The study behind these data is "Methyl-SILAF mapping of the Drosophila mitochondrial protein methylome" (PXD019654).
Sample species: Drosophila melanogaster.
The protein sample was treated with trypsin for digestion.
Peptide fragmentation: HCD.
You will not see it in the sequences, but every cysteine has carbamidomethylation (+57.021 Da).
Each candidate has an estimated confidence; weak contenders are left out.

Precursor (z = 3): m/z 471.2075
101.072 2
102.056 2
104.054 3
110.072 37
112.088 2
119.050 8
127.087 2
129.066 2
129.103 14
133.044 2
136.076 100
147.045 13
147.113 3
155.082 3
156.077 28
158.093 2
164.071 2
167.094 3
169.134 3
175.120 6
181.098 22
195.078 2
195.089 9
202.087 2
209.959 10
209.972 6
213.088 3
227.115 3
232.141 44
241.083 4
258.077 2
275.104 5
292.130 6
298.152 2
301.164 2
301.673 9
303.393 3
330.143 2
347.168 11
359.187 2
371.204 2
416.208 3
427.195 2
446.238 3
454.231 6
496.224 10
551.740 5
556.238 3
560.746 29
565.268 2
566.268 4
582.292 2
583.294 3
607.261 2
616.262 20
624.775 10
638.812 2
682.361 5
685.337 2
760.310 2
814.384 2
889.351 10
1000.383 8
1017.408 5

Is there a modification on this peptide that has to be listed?
The answer is yes: deamidation on N9.

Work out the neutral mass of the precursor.
1410.601 Da, the result of (m/z minus 1.00728) times 3.

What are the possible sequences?
* YQECNDRVN(+0.98)GR: firm

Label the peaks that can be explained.
175.120 (y1); 232.141 (y2); 347.168 (y3); 446.238 (y4); 301.673 (y5^2+); 359.187 (y6^2+); 416.208 (y7^2+); 496.224 (y8^2+); 560.746 (y9^2+); 624.775 (y10^2+); 292.130 (b2); 158.093 (y1-17); 330.143 (y3-17); 814.384 (y7-17); 551.740 (y9-18^2+); 616.262 (y10-17^2+); 275.104 (b2-17); 371.204 (DRV internal); 101.072 (imm Q); 102.056 (imm E); 112.088 (imm R-17); 133.044 (imm C(cam)); 136.076 (imm Y)

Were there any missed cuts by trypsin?
The missed-cleavage count is 1, with no cut after R7.